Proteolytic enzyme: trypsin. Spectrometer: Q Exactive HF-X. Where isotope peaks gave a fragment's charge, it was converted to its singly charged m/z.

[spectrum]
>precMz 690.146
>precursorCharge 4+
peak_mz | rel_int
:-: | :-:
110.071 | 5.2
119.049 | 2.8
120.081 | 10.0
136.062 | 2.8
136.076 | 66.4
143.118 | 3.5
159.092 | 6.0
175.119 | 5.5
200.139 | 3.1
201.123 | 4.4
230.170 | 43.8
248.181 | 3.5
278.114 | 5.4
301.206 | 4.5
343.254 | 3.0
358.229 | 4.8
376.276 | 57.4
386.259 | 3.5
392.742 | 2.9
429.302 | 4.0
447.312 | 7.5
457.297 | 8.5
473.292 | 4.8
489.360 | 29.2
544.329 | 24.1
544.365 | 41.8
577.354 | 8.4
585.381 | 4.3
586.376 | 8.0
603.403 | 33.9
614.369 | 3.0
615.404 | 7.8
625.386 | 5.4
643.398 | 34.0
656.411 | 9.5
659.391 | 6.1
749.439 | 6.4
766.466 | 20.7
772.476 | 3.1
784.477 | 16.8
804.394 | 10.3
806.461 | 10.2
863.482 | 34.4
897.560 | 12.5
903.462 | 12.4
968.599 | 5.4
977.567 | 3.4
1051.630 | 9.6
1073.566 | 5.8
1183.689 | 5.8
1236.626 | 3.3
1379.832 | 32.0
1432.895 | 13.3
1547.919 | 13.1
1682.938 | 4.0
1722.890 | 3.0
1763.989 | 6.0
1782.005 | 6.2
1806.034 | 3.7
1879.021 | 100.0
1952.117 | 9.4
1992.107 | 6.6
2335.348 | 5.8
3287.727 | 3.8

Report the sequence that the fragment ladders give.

The precursor's neutral mass is 2756.555 Da, given m/z 690.146 and charge 4+.

Reading the y ions from the C-terminus, with water plus a proton (19.018) as the start:
y1 376.276: +357.258 = K(+229.16)
y2 489.360: +113.084 = L/I
y3 603.403: +114.043 = N
y4 766.466: +163.063 = Y
y 1682.938: +916.472 = residues not identified by this step
y 1782.005: +99.067 = V
y 1952.117: +170.112 = tentatively A + V, or G + L/I, order unknown
Beyond the last y ion, up to the whole peptide (MH+): 805.45 = residues not identified by this step

b ions in order from the N-terminus, measured from a proton (1.007):
b1 301.206: +300.199 = A with the terminal +229.16
b2 358.229: +57.023 = G
b3 457.297: +99.068 = V
b4 544.329: +87.032 = S
b5 643.398: +99.069 = V
b6 806.461: +163.063 = Y
b7 863.482: +57.021 = G
b 1432.895: +569.413 = residues not identified by this step
b 1547.919: +115.024 = D
b 1763.989: +216.070 = tentatively D + T, or E + S, order unknown
b 1879.021: +115.032 = D
b 1992.107: +113.086 = L/I

Between the cleavages of b 863.482 and y 1782.005, by the precursor mass: 113.08 = L/I
Between the cleavages of b 1432.895 and y 1682.938, by the precursor mass: 357.26 = K(+229.16)

So far the sequence reads (+229.16)-AGVSVYGLVK(+229.16)D(216.070 Da)DLYNLK(+229.16), with masses in place of the unread parts. L is written for L/I.

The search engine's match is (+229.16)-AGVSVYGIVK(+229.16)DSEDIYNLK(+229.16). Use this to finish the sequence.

216.070 Da is SE, whose residues add up to 216.075.
Total: 2756.557 Da calculated, 2756.555 Da from the precursor.

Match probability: 0.99
Assigned peaks: 136.076 is imm Y, 230.170 is tag ion, 278.114 is YN internal, 301.206 is b1+, 358.229 is b2+, 376.276 is y1+, 429.302 is a3+, 457.297 is b3+, 473.292 is K(+229.16)D internal, 489.360 is y2+, 544.329 is b4+, 586.376 is y3-NH3+, 603.403 is y3+, 615.404 is a5+, 625.386 is b5-H2O+, 643.398 is b5+, 659.391 is VK(+229.16)DS internal, 749.439 is y4-NH3+, 766.466 is y4+, 806.461 is b6+, 863.482 is b7+, 1432.895 is b10+, 1547.919 is b11+, 1682.938 is y10+, 1763.989 is b13+, 1782.005 is y11+, 1879.021 is b14+, 1952.117 is y13+, 1992.107 is b15+